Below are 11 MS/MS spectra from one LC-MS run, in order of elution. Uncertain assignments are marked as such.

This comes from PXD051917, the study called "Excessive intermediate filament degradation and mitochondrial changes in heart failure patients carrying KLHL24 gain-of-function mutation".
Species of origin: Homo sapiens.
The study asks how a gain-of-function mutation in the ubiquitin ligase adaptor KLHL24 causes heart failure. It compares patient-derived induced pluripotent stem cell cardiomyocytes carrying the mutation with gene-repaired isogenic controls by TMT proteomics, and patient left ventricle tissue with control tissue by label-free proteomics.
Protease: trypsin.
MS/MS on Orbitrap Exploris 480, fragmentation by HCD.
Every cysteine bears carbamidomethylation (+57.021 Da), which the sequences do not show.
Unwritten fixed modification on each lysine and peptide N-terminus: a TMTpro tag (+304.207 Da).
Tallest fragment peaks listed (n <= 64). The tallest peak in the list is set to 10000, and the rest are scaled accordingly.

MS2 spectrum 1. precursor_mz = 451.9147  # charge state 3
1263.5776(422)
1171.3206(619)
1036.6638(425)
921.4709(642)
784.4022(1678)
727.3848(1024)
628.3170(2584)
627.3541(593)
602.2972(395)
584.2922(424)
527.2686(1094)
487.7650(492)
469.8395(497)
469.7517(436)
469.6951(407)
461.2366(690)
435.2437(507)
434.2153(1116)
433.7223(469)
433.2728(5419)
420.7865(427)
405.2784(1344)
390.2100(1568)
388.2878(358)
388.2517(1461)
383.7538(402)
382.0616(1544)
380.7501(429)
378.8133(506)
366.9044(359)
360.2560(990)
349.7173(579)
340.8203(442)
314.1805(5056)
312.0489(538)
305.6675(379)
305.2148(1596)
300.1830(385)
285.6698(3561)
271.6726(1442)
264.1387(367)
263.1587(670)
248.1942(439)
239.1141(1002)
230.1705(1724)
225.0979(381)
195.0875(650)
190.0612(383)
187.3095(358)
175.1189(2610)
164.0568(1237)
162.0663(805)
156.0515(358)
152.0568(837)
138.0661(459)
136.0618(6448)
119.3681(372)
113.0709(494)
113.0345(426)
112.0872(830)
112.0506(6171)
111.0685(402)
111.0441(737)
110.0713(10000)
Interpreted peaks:
- 175.1189: y1 +R
- 390.2100: y4 +SGA
- 527.2686: y5 +H
- 264.1387: y5^2+
- 628.3170: y6 +T
- 727.3848: y7 +V
- 784.4022: y8 +G
- 921.4709: y9 +H
- 461.2366: y9^2+
- 433.2728: b1 +Q
- 285.6698: b2^2+ +H
- 627.3541: b3 +G
- 314.1805: b3^2+
- 305.6675: b3-17^2+
- 405.2784: a1
- 195.0875: int(HG)
- 225.0979: int(HS)
- 239.1141: int(TH)
- 110.0713: Imm-H
- 112.0872: Imm-R-17
- 305.2148: cleaved tag
Proposed peptide: QHGVTHSGAR, 99%
Molecular formula: C50[13C]7H93N19[15N]2O17
Theoretical neutral mass: 1352.7234 Da
Error: -0.8 ppm
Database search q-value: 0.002
Taxon: Homo sapiens

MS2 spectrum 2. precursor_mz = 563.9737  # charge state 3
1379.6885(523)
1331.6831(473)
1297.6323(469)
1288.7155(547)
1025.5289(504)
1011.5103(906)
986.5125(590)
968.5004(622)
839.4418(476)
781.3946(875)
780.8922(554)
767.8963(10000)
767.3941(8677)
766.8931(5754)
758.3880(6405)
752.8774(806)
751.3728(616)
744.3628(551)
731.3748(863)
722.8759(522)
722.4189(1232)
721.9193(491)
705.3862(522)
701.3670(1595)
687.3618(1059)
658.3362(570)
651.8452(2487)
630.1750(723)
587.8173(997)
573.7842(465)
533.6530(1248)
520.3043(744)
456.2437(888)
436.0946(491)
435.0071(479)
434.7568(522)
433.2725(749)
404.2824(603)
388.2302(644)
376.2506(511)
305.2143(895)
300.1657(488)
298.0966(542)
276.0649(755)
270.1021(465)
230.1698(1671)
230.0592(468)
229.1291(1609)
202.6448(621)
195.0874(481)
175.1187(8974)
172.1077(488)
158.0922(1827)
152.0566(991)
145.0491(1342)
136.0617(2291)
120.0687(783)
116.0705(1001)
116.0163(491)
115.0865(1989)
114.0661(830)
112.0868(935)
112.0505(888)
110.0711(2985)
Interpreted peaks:
- 175.1187: y1 +R
- 388.2302: y4 +AAA
- 701.3670: y8
- 758.3880: y9 +G
- 376.2506: b1 +A
- 433.2725: b2 +G
- 520.3043: b3 +S
- 705.3862: b5 +QG
- 587.8173: b11^2+
- 651.8452: b12^2+ +Q
- 687.3618: b13^2+ +A
- 722.8759: b14^2+ +A
- 158.0922: y1-17
- 229.1291: y2-17
- 300.1657: y3-17
- 456.2437: y10-17^2+
- 968.5004: y11-17
- 1025.5289: y12-17
- 1297.6323: y15-17
- 112.0868: Imm-R-17
- 305.2143: cleaved tag
Proposed peptide: AGSQGGR(+14.02)GGGAQAAAR, 90%
Molecular formula: C61[13C]7H117N25[15N]2O23
Theoretical neutral mass: 1688.8991 Da
Error: +0.1 ppm
Taxon: Homo sapiens

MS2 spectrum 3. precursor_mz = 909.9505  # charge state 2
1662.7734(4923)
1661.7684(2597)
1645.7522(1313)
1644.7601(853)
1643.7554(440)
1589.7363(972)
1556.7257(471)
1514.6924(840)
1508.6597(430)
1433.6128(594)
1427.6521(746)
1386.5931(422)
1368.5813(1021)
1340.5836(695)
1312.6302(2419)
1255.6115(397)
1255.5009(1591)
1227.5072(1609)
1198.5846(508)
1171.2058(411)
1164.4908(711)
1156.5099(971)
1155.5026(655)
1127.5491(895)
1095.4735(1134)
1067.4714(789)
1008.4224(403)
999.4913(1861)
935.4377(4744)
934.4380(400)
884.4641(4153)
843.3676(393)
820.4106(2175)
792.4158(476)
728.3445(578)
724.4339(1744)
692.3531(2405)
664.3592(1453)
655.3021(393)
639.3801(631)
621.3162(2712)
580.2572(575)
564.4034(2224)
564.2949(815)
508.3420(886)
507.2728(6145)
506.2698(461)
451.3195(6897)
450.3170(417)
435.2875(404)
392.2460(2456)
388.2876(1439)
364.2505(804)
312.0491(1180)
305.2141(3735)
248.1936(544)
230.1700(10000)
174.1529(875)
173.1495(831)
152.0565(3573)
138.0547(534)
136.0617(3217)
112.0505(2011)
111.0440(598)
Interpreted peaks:
- 451.3195: y1 +K
- 564.4034: y2 +L
- 724.4339: y3 +C
- 884.4641: y4 +C
- 999.4913: y5 +D
- 1127.5491: y6 +Q
- 1198.5846: y7 +A
- 1255.6115: y8 +G
- 1312.6302: y9 +G
- 1427.6521: y10 +D
- 392.2460: b1 +S
- 507.2728: b2 +D
- 564.2949: b3 +G
- 621.3162: b4 +G
- 692.3531: b5 +A
- 820.4106: b6 +Q
- 935.4377: b7 +D
- 1095.4735: b8 +C
- 1255.5009: b9 +C
- 1368.5813: b10 +L
- 364.2505: a1
- 664.3592: a5
- 792.4158: a6
- 1067.4714: a8
- 1227.5072: a9
- 1340.5836: a10
- 305.2141: cleaved tag
Proposed peptide: SDGGAQDCCLK, 99%
Molecular formula: C61[13C]14H125N17[15N]4O26S2
Theoretical neutral mass: 1817.8897 Da
Error: -1.8 ppm
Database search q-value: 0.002
Taxon: Homo sapiens

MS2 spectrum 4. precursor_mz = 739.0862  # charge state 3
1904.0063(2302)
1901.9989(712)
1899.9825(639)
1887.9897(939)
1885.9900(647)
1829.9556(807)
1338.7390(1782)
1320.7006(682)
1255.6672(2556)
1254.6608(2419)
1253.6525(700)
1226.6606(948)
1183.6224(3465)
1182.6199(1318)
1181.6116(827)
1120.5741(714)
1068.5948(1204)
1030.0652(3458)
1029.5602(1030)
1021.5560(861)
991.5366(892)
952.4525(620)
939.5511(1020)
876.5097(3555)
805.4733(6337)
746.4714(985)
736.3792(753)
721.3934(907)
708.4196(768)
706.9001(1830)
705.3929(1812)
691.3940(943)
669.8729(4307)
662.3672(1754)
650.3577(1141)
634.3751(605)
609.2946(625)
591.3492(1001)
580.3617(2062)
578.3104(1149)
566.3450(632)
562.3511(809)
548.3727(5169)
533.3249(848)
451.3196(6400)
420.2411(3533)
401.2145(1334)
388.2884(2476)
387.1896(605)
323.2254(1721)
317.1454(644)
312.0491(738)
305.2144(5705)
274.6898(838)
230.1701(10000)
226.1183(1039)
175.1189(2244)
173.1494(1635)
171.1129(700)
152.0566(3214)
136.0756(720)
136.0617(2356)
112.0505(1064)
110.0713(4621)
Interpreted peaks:
- 451.3196: y1 +K
- 580.3617: y2 +E
- 708.4196: y3 +Q
- 805.4733: y4 +P
- 876.5097: y5 +A
- 991.5366: y6 +D
- 1120.5741: y7 +E
- 420.2411: b1 +D
- 533.3249: b2 +L
- 662.3672: b3 +E
- 1338.7390: b6 +KED
- 669.8729: b6^2+
- 705.3929: b7^2+ +A
- 562.3511: y2-18
- 691.3940: y3-17
- 634.3751: a3
- 305.2144: cleaved tag
Proposed peptide: DLEKEDAPQEK picked at isotope +1, 99%
Molecular formula: C78[13C]21H163N17[15N]6O32
Theoretical neutral mass: 2213.2361 Da
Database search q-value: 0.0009
Taxon: Homo sapiens

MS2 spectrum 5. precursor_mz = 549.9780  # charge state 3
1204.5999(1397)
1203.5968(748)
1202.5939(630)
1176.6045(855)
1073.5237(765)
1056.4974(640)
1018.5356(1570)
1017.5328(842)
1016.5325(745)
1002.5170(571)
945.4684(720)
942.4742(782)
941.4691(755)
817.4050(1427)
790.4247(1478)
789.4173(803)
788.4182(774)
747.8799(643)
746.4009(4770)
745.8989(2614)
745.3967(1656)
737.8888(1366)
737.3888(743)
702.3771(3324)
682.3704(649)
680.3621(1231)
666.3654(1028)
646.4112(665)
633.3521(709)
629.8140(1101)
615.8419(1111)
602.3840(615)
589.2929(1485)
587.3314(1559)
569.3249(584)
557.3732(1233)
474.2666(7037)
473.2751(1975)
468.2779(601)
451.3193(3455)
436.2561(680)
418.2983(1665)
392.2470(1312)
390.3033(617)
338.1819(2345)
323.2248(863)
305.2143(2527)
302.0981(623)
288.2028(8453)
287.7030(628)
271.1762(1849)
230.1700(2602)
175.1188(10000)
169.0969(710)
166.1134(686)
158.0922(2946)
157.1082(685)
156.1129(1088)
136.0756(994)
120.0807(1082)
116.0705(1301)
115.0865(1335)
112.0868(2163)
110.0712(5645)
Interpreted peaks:
- 175.1188: y1 +R
- 288.2028: y2 +L
- 474.2666: y4 +GE
- 589.2929: y5 +D
- 702.3771: y6 +L
- 817.4050: y7 +D
- 945.4684: y8 +Q
- 1073.5237: y9 +Q
- 418.2983: b1 +L
- 287.7030: b2^2+ +R
- 473.2751: b5^2+ +QQD
- 587.3314: b7^2+ +LD
- 615.8419: b8^2+ +G
- 680.3621: b9^2+ +E
- 157.1082: y1-18
- 158.0922: y1-17
- 271.1762: y2-17
- 1056.4974: y9-17
- 557.3732: b2-17
- 390.3033: a1
- 302.0981: int(DGE)
- 112.0868: Imm-R-17
- 305.2143: cleaved tag
Proposed peptide: LRQQDLDGELR picked at isotope +1, 99%
Molecular formula: C63[13C]7H120N20[15N]2O23
Theoretical neutral mass: 1645.9072 Da
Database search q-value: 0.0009
Taxon: Homo sapiens

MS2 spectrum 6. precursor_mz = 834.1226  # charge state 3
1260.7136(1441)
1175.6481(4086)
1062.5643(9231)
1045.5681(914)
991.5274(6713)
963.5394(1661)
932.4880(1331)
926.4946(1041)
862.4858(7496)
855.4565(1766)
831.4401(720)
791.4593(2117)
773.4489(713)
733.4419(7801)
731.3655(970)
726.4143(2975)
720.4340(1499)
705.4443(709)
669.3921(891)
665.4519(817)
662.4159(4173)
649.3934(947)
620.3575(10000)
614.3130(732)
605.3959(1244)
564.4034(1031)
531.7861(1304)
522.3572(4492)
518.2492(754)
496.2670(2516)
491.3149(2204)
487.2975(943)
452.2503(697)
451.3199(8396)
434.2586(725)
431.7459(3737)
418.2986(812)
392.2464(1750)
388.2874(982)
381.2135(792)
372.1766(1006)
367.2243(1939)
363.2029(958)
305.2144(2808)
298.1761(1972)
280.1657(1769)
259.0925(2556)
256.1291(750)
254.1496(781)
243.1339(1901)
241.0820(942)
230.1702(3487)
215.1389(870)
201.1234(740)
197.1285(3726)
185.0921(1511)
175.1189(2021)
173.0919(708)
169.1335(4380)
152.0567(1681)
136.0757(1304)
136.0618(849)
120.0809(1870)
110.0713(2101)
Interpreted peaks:
- 451.3199: y1 +K
- 522.3572: y2 +A
- 669.3921: y3 +M(+15.99)
- 726.4143: y4 +G
- 855.4565: y5 +E
- 926.4946: y6 +A
- 392.2464: b1 +S
- 491.3149: b2 +V
- 620.3575: b3 +E
- 733.4419: b4 +L
- 862.4858: b5 +E
- 991.5274: b6 +E
- 1062.5643: b7 +A
- 1175.6481: b8 +L
- 605.3959: y3-64
- 662.4159: y4-64
- 791.4593: y5-64
- 963.5394: y7-64
- 1260.7136: y10-64
- 705.4443: a4
- 169.1335: int(PV-28)
- 173.0919: int(TA)
- 197.1285: int(PV)
- 201.1234: int(VT)
- 215.1389: int(EL-28)
- 241.0820: int(EE-18)
- 243.1339: int(EL)
- 259.0925: int(EE)
- 280.1657: int(PVT-18)
- 298.1761: int(PVT)
- 372.1766: int(ELE)
- 305.2144: cleaved tag
Proposed peptide: SVELEEALPVTTAEGM(+15.99)AK picked at isotope +1, 99%
Molecular formula: C96[13C]14H185N21[15N]4O37S
Theoretical neutral mass: 2498.3435 Da
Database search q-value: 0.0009
Taxon: Homo sapiens

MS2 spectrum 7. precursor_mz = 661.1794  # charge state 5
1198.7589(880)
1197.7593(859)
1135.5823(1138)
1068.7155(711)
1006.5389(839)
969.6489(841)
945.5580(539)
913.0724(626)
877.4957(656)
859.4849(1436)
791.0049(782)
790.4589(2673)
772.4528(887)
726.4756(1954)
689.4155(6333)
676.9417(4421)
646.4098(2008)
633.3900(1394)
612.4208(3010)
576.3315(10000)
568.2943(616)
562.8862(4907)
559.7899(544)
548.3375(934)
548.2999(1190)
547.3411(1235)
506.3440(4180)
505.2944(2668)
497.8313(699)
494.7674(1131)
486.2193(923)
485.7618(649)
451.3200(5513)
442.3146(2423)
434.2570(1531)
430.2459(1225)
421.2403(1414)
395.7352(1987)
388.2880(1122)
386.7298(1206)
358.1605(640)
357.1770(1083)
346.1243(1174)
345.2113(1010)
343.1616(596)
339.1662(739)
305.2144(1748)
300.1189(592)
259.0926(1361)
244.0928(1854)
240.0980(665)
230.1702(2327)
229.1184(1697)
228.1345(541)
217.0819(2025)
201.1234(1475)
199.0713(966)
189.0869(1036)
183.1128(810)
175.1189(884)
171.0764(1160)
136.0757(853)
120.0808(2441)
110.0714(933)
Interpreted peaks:
- 451.3200: y1 +K
- 442.3146: y2^2+ +K
- 506.3440: y3^2+ +Q
- 562.8862: y4^2+ +L
- 612.4208: y5^2+ +V
- 676.9417: y6^2+ +E
- 726.4756: y7^2+ +V
- 434.2570: b1 +E
- 505.2944: b2 +A
- 576.3315: b3 +A
- 689.4155: b4 +L
- 790.4589: b5 +T
- 877.4957: b6 +S
- 1006.5389: b7 +E
- 1135.5823: b8 +E
- 497.8313: y3-17^2+
- 772.4528: b5-18
- 859.4849: b6-18
- 548.3375: a3
- 171.0764: int(TS-18)
- 189.0869: int(TS)
- 199.0713: int(SE-18)
- 201.1234: int(EV-28)
- 217.0819: int(SE)
- 228.1345: int(QV)
- 229.1184: int(EV)
- 244.0928: int(GAD)
- 259.0926: int(EE)
- 339.1662: int(EQV-18)
- 343.1616: int(VGAD)
- 346.1243: int(SEE)
- 357.1770: int(EQV)
- 358.1605: int(EEV)
- 486.2193: int(DLEQ)
- 305.2144: cleaved tag
Proposed peptide: EAALTSEEVGADLEQVEVLQKK picked at isotope +3, 98%
Molecular formula: C126[13C]21H247N29[15N]6O48
Theoretical neutral mass: 3297.8489 Da
Taxon: Homo sapiens

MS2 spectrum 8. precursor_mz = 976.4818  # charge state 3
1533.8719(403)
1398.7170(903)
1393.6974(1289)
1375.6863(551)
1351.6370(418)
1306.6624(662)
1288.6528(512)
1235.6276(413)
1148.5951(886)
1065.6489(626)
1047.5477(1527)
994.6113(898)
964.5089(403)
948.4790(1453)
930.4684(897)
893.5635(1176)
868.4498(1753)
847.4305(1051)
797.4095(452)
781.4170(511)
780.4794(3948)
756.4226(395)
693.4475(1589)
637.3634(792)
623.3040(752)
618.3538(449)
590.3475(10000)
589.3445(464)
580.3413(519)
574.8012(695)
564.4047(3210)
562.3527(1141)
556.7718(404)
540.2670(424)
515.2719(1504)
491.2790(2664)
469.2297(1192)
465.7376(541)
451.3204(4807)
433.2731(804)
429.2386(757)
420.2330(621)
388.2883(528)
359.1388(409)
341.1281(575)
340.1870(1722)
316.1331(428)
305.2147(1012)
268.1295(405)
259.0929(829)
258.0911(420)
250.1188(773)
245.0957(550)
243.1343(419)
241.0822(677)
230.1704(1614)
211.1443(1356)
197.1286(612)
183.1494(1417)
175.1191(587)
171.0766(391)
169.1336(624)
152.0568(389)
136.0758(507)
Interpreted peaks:
- 175.1191: y1 +R
- 433.2731: b1 +Q
- 580.3413: b2 +F
- 637.3634: b3 +G
- 964.5089: b6 +PTE
- 1351.6370: b9 +EEE
- 797.4095: y6-64
- 1398.7170: y11-64
- 136.0758: Imm-Y
- 305.2147: cleaved tag
Proposed peptide: QFGPTEEEEIPVLEYPM(+15.99)QQWR picked at isotope +1, 40%

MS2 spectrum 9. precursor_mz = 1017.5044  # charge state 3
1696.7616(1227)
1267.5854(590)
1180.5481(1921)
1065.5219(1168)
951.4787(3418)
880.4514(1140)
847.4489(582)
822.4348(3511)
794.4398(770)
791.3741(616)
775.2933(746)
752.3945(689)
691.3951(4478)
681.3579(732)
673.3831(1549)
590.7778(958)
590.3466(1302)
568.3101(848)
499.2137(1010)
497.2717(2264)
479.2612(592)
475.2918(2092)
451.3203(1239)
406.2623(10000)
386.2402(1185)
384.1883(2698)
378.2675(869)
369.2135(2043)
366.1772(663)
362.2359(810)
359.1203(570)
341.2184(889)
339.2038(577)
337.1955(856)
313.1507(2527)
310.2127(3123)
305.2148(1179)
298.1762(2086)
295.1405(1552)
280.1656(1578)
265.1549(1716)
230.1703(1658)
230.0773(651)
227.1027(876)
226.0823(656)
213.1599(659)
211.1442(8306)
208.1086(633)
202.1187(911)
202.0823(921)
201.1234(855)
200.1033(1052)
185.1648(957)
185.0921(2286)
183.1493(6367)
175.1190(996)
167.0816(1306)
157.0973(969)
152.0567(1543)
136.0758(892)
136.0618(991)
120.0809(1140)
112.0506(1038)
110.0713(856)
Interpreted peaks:
- 265.1549: y2 +VF
- 475.2918: y4 +PL
- 406.2623: b1 +T
- 590.3466: b3 +PS
- 691.3951: b4 +T
- 822.4348: b5 +M
- 951.4787: b6 +E
- 1065.5219: b7 +N
- 1180.5481: b8 +D
- 1267.5854: b9 +S
- 1696.7616: b13
- 673.3831: b4-18
- 378.2675: a1
- 794.4398: a5
- 280.1656: int(PSL-18)
- 295.1405: int(PSQ-18)
- 298.1762: int(PSL)
- 310.2127: int(PLV)
- 313.1507: int(PSQ)
- 339.2038: int(QPL)
- 359.1203: int(END)
- 369.2135: int(APSL)
- 384.1883: int(PSQA)
- 497.2717: int(PSLAQ)
- 120.0809: Imm-F
- 305.2148: cleaved tag
Proposed peptide: TPSTMENDSSNLDPSQAPSLAQPLVF, 90%
Molecular formula: C125[13C]7H209N31[15N]2O47S
Theoretical neutral mass: 3049.4875 Da
Error: +1.3 ppm
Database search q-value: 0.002
Taxon: Homo sapiens

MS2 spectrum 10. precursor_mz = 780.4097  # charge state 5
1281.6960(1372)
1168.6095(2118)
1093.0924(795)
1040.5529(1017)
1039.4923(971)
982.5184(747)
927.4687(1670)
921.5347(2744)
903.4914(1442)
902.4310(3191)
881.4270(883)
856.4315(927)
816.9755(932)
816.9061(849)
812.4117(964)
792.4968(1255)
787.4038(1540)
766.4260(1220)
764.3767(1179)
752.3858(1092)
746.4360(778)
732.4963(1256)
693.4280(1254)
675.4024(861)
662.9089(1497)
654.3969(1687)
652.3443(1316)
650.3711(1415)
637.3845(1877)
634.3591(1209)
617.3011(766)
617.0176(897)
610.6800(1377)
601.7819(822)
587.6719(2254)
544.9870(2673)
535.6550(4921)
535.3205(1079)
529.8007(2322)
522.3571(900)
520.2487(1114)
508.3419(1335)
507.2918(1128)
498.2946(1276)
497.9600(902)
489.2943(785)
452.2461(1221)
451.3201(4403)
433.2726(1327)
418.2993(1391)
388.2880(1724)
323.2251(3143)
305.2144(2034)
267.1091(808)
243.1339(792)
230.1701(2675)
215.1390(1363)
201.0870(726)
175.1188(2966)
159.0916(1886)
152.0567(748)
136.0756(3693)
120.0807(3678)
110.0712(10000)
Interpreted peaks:
- 451.3201: y1 +K
- 508.3419: y2 +G
- 637.3845: y3 +E
- 766.4260: y4 +E
- 903.4914: y5 +H
- 452.2461: y5^2+
- 652.3443: y9^2+
- 752.3858: y11^2+ +AE
- 816.9061: y12^2+ +E
- 881.4270: y13^2+ +E
- 433.2726: b1 +Q
- 110.0712: Imm-H
- 305.2144: cleaved tag
Proposed peptide: QVEQEKCELQAALEEAEASLEHEEGK picked at isotope +1, 45% or QVEQEKCEIQAALEEAEASLEHEEGK picked at isotope +1, 45%
The sequence fits with Ile and with Leu.

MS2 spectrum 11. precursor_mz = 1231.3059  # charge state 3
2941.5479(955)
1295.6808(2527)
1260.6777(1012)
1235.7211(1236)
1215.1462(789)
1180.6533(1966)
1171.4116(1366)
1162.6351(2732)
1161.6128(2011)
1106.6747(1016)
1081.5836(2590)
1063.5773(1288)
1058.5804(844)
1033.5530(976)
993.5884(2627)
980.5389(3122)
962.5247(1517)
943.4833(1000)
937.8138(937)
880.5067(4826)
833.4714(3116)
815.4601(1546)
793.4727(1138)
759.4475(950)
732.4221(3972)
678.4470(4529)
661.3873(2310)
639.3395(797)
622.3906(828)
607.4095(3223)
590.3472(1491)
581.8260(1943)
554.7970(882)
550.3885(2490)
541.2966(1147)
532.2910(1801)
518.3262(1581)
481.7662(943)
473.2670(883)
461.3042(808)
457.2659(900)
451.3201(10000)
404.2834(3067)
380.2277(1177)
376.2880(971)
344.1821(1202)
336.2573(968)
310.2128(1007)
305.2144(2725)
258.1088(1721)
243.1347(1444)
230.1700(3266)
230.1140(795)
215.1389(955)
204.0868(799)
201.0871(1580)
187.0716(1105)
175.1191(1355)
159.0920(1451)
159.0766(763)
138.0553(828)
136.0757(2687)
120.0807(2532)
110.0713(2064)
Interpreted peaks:
- 451.3201: y1 +K
- 550.3885: y2 +V
- 607.4095: y3 +G
- 678.4470: y4 +A
- 793.4727: y5 +D
- 880.5067: y6 +S
- 993.5884: y7 +L
- 1106.6747: y8 +I
- 1235.7211: y9 +E
- 404.2834: b1 +V
- 461.3042: b2 +G
- 590.3472: b3 +E
- 661.3873: b4 +A
- 732.4221: b5 +A
- 833.4714: b6 +T
- 980.5389: b7 +F
- 1081.5836: b8 +T
- 1180.6533: b9 +V
- 1295.6808: b10 +D
- 815.4601: b6-18
- 962.5247: b7-18
- 1063.5773: b8-18
- 1162.6351: b9-18
- 376.2880: a1
- 159.0766: int(GE-28)
- 187.0716: int(GE)
- 201.0871: int(EA)
- 215.1389: int(LT)
- 243.1347: int(EL)
- 258.1088: int(GEA)
- 344.1821: int(ELT)
- 457.2659: int(ELTI)
- 120.0807: Imm-F
- 305.2144: cleaved tag
Proposed peptide: VGEAATFTVDCSEAGEAELTIEILSDAGVK picked at isotope +1, 99%
Molecular formula: C147[13C]14H262N34[15N]4O57S
Theoretical neutral mass: 3689.8843 Da
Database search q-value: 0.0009
Taxon: Homo sapiens